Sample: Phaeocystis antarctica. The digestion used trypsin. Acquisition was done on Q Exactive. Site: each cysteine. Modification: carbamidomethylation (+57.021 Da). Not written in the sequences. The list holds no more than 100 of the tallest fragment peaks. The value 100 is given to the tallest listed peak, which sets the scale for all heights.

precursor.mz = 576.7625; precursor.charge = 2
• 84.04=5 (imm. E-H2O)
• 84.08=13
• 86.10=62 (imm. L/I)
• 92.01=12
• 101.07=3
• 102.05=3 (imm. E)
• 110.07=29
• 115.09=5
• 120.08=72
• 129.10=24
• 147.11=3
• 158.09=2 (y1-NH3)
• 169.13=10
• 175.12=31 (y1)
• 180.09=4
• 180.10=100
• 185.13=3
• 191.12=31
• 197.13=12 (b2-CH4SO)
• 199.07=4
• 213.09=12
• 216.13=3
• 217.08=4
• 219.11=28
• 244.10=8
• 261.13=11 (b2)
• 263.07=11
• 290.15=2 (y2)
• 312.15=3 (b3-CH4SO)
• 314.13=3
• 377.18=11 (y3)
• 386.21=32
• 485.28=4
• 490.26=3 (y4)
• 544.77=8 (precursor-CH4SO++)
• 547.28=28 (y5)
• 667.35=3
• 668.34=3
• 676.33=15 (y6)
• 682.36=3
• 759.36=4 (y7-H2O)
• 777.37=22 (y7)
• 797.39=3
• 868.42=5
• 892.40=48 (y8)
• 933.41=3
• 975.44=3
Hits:
  LM[+15.9949]DTEGLSDR 0.99
Modifications: oxidation on M2
Chemical formula: C45H77N13O20S
Calculated mass: 1151.5129 Da
Share of listed intensity explained: 38%
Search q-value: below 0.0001
Source protein: Sugar phosphate transporter domain-containing protein (PANT1444_LOCUS14449, A0A7S0HSB8)
Residues: 247-256
Organism: Phaeocystis antarctica